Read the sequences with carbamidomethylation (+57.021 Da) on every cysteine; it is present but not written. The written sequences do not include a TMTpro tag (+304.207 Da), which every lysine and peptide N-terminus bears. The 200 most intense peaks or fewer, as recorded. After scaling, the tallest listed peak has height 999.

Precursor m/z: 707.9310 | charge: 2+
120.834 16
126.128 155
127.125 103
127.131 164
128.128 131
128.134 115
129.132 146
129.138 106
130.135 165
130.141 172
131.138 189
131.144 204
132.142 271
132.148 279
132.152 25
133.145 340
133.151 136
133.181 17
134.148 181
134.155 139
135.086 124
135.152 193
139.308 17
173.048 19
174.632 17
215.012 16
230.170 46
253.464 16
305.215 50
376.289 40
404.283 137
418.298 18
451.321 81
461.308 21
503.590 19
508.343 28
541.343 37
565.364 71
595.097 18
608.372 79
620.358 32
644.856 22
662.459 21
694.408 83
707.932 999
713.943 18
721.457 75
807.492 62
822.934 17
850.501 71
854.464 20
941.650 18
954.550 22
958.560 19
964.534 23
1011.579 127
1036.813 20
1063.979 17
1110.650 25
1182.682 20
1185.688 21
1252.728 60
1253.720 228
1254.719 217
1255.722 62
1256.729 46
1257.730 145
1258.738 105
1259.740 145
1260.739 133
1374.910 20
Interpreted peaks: 451.321 y1 | 508.343 y2 | 565.364 y3 | 694.408 y4 | 807.492 y5 | 954.550 y6 | 1011.579 y7 | 404.283 b1 | 461.308 b2 | 608.372 b3 | 721.457 b4 | 850.501 b5 | 964.534 b7 | 376.289 a1 | 707.932 p 2+ | 305.215 intact tag | 126.128 tag reporter | 127.125 tag reporter | 127.131 tag reporter | 128.128 tag reporter | 128.134 tag reporter | 129.132 tag reporter | 129.138 tag reporter | 130.135 tag reporter | 130.141 tag reporter | 131.138 tag reporter | 131.144 tag reporter | 132.142 tag reporter | 132.148 tag reporter | 132.152 tag reporter | 133.145 tag reporter | 133.151 tag reporter | 134.148 tag reporter | 134.155 tag reporter | 135.152 tag reporter
Interpretation: VGFLEGGK
Confidence: 99%
Alternative assignments: none
PTMs: only the fixed ones
Elemental formula: C53[13C]14H109N11[15N]4O17
Calculated mass: 1413.8477 Da
Precursor error: -0.2 ppm
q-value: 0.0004
Specificity: one end was not made by the enzyme
Order taken from the database: none

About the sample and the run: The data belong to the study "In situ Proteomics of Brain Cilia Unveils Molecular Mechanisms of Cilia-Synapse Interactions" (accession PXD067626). The sample analysed here came from Mus musculus. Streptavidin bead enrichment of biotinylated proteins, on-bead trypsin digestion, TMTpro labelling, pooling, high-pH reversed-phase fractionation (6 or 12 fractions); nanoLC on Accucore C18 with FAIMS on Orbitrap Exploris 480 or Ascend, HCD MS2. Conditions of this sample: extract: streptavidin-enriched biotinylated proteins; fraction: fraction 8. Proteins were proteolysed with trypsin. Method used for fragmentation: HCD.